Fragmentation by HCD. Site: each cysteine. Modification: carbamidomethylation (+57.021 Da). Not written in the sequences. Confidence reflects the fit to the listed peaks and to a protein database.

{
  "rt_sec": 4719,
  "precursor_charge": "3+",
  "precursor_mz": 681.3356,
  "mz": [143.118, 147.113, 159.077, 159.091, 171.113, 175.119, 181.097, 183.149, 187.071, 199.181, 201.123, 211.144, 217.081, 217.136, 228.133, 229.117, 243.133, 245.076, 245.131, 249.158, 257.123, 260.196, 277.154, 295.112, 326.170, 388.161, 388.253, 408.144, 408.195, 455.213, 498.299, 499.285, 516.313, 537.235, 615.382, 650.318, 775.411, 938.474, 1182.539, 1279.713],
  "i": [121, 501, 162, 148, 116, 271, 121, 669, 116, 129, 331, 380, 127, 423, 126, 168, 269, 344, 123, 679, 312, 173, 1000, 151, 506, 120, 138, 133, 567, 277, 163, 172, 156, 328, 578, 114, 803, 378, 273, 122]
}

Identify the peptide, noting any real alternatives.
IYMIEPIDEYCVQQLK
Probability: 99%
Could also be: none

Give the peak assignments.
ion	m/z
y1	147.113
int. PI-CO	183.149
int. ID-CO	201.123
int. PI	211.144
int. DE-CO	217.081
int. MI-CO	217.136
int. VQ	228.133
int. ID	229.117
int. IE	243.133
int. DE	245.076
int. MI	245.131
a2	249.158
int. QQ	257.123
y2	260.196
b2	277.154
int. YM	295.112
int. PID	326.170
int. CVQ	388.161
y3	388.253
b3	408.195
int. EPID	455.213
y4-H2O	498.299
y4-NH3	499.285
y4	516.313
int. YMIE	537.235
y5	615.382
b5	650.318
y6	775.411
y7	938.474
y9	1182.539

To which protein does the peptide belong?
Heat shock protein HSP 90-alpha (HSP90AA1, P07900), residues 519 to 534.

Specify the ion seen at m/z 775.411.
The signal at m/z 775.411 corresponds to y6, namely the last 6 residues (CVQQLK), charge 1+.

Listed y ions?
y1, y2, y3, y4, y5, y6, y7 and y9.